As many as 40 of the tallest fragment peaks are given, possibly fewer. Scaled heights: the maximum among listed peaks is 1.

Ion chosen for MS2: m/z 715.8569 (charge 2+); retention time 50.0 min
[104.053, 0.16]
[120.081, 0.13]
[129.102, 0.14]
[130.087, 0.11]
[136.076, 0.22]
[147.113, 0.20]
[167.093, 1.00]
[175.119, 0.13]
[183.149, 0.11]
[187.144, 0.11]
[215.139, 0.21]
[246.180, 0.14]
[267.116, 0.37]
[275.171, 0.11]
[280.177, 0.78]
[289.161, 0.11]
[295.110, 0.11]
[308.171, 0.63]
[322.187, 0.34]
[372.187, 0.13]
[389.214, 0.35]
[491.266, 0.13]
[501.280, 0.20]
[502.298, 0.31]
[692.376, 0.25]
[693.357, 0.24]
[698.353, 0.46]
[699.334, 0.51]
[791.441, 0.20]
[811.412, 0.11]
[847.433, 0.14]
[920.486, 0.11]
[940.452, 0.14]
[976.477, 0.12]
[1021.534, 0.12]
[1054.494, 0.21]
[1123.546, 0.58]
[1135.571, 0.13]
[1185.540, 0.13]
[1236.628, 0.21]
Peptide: H[Carbamidomethyl]LFEGGLENMVK - low, 55%; else [Carbamidomethyl]-HLFEGGLENMVK - very low, 35%
Protein's organism: Psylliodes chrysocephalus | Precursor neutral mass: 1429.699 Da
Peaks accounted for for the leading candidate: 104.05 M immonium, 120.08 F immonium, 129.10 y1-H2O, 130.09 y1-NH3, 147.11 y1, 167.09 a1, 246.18 y2, 280.18 a2, 308.17 b2, 491.27 y4, 811.41 b7, 847.43 y8, 940.45 b8, 976.48 y9, 1054.49 b9, 1123.55 y10, 1185.54 b10, 1236.63 y11

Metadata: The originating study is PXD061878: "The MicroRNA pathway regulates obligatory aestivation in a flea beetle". Sample origin: Psylliodes chrysocephalus. Recorded for this sample: material: whole body, adult females (pool of 4). Digestion protease: trypsin. MS/MS on Q Exactive, fragmentation by HCD.